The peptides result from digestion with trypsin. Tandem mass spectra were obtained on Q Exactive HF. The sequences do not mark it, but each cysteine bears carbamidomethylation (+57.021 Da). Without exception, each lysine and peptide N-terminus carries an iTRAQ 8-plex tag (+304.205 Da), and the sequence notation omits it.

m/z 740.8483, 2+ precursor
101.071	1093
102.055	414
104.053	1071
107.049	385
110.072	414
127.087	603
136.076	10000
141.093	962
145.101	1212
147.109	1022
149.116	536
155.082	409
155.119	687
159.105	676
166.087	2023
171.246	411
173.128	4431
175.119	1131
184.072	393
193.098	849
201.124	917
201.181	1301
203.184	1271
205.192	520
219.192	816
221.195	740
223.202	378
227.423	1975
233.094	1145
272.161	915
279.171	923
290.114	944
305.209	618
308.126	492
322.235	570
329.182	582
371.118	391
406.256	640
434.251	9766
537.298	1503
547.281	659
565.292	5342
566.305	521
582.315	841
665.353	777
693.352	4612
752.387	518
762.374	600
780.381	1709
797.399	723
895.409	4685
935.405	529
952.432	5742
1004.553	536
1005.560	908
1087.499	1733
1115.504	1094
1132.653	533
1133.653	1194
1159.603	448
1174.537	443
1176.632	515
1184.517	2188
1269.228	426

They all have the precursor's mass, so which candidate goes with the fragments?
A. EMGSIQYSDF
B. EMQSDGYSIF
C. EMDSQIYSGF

B: EMQSDGYSIF. The number of matched b and y ions is 3 for A, 9 for B and 4 for C.

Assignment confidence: near certain
Peak identities: 101.071 (immonium Q); 102.055 (immonium E); 104.053 (immonium M); 136.076 (immonium Y); 166.087 (y1); 173.128 (internal SI-CO); 201.124 (internal SI); 279.171 (y2); 406.256 (a1); 434.251 (b1); 537.298 (a2); 547.281 (b2-H2O); 565.292 (b2); 665.353 (a3); 693.352 (b3); 752.387 (a4); 762.374 (b4-H2O); 780.381 (b4); 895.409 (b5); 935.405 (b6-NH3); 952.432 (b6); 1087.499 (a7); 1115.504 (b7); 1184.517 (b8-H2O)